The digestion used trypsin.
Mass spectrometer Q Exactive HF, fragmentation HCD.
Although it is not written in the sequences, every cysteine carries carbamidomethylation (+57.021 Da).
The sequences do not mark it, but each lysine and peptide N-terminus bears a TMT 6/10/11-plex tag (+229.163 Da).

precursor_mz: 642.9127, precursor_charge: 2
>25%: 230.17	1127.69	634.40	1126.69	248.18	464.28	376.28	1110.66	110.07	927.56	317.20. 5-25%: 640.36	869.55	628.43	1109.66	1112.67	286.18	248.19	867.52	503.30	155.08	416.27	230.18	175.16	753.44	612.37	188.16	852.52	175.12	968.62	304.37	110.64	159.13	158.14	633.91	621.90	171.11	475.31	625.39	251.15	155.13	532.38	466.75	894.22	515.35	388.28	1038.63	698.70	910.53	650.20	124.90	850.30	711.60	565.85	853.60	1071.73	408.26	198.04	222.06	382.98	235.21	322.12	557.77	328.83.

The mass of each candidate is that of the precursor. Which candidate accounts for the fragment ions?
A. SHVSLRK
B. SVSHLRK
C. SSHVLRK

Choice B, SVSHLRK. Matches among the b and y ions: 6 for A, 9 for B and 6 for C.

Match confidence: confident, 98%
Fragment assignments:
110.07 → imm H
230.17 → tag ion
317.20 → b1
376.28 → y1
388.28 → a2
416.27 → b2
475.31 → a3
503.30 → b3
515.35 → y2-NH3
532.38 → y2
612.37 → a4
628.43 → y3-NH3
633.91 → precursor-H2O^2
634.40 → precursor-NH3^2
640.36 → b4
753.44 → b5
852.52 → y5-NH3
869.55 → y5
968.62 → y6